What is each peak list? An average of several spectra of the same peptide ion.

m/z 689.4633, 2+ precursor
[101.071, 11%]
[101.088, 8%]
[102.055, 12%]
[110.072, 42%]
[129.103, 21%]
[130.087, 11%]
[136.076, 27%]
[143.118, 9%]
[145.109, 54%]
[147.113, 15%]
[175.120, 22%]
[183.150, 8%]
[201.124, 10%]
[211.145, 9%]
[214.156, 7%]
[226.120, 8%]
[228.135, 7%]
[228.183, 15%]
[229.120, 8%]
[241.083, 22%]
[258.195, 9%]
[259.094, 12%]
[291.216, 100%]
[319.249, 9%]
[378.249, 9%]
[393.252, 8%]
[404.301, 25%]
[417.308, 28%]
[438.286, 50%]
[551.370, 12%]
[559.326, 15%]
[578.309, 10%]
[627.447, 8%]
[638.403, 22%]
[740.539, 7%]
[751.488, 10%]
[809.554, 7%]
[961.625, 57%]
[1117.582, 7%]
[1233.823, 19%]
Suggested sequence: [iTRAQ4plex]-K[iTRAQ4plex]PLLSIFK[iTRAQ4plex]
Match probability: 99%
Other contenders: none
Mods: an iTRAQ 4-plex tag on the N-terminus, an iTRAQ 4-plex tag on K1 and an iTRAQ 4-plex tag on K8; Cleavages seen: 6 of 7
Explained peaks:
- 291.216: y1
- 961.625: y7
- 145.109: tag ion
- 438.286: y2
- 417.308: b1
- 638.403: y4
- 551.370: y3
- 751.488: y5
- 627.447: b3
- 809.554: b5-H2O
- 740.539: b4

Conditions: This sample is of Plasmodium falciparum origin. Acquired with HCD fragmentation.